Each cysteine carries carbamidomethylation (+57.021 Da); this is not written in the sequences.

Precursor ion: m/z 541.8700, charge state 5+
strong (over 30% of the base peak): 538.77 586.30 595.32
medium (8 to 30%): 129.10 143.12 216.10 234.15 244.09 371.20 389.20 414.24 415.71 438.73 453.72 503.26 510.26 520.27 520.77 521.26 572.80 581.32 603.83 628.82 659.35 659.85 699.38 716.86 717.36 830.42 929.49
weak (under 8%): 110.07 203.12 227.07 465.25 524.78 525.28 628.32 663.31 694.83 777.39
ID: GLKDPEHVEALQDQ[+0.9840]SQVMLSQHSK
Confidence: 80%
Close rivals: GLKDPEHVEALQDQSQ[+0.9840]VMLSQHSK (15%)
The site of the modification is ambiguous.
Protein: Photoreceptor-specific nuclear receptor (NR2E3, Q9Y5X4)
Location: 335-358
Neutral mass: 2704.314 Da
Ion assignments under the best match:
  538.77 b10++
  595.32 b11++
  586.30 y5
  503.26 b9++
  830.42 y7
  699.38 y6
  572.80 y10++
  129.10 y1-H2O
  216.10 SQ internal
  659.85 b12++ M+1
  389.20 b7++
  929.49 y8
  414.24 b4
  659.35 b12++
  371.20 y3
  520.77 y9-NH3++
  143.12 a2
  628.82 y11-H2O++ M+1
  717.36 b13++ M+1
  244.09 QD internal
  415.71 y7++
  716.86 b13++
  438.73 b8++
  234.15 y2
  520.27 y9-H2O++
  694.83 y12++
  110.07 immonium H
  465.25 y8++
  628.32 y11-H2O++
  777.39 b7
  663.31 PEHVEA internal

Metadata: The sample was prepared from Homo sapiens. Cleaved with trypsin. Fragmented using HCD.